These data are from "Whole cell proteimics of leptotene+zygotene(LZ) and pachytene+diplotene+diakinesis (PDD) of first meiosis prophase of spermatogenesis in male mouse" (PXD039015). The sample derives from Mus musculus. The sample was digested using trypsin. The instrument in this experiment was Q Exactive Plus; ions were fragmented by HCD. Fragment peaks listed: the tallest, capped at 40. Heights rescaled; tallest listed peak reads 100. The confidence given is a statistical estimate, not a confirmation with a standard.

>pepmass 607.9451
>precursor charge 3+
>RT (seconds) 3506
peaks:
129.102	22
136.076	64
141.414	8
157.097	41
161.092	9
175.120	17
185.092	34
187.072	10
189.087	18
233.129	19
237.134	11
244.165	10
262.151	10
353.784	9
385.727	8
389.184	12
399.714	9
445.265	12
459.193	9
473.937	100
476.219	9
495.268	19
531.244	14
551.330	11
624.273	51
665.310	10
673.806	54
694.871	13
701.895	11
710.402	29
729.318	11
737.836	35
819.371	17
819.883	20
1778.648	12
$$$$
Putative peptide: SPYQVGEGNSNEDNRR
Est. probability: 0.90
Other candidates: none found
Modified residues: none | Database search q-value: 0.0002 | Order taken from the database: S1-P2, G6-E7, G8-D13, N14-R15
What each peak is:
y1 175.120
y3 445.265
y9^2 531.244
y11^2 624.273
y12^2 673.806
y13^2 737.836
y14^2 819.371
b2 185.092
b4 476.219
y13-17^2 729.318
b4-17 459.193
a2 157.097
internal GE 187.072
internal PYQ 389.184
imm Y 136.076